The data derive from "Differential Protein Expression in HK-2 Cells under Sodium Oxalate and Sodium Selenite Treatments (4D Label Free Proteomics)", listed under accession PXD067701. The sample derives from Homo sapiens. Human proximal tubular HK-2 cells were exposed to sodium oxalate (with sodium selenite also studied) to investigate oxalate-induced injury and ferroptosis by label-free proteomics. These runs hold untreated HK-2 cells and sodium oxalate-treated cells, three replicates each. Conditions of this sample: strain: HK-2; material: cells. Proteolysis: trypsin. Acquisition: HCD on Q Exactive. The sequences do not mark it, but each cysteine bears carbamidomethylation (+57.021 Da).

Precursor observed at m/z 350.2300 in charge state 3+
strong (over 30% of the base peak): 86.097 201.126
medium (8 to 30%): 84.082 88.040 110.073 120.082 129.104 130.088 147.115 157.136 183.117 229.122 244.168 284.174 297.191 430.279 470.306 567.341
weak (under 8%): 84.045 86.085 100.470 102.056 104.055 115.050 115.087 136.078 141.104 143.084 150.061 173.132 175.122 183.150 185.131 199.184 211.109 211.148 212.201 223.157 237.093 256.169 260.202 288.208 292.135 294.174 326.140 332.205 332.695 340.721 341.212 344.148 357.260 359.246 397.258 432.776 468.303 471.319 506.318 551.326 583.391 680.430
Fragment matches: y1 +R 175.122 | y3 +IA 359.246 | y4 +A 430.279 | y5 +H 567.341 | y5²⁺ 284.174 | y6 +L 680.430 | y6²⁺ 340.721 | y7²⁺ +L 397.258 | y8²⁺ +A 432.776 | y9²⁺ +A 468.303 | b2 +LA 185.131 | b3 +A 256.169 | y6-NH3²⁺ 332.205 | a2 157.136 | L/I immonium 86.097 | H immonium 110.073
Shortlist: {"LAALLHAIAR": 0.99}
Calculated mass: 1047.6553 Da
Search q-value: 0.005
Protein match: Endoplasmic reticulum aminopeptidase 2 (ERAP2, Q6P179)
Protein's organism: Homo sapiens
Observed mass: 1047.668 Da
Peptide ends: one end was not made by the enzyme
Order not fixed by the main ion series: I8-A9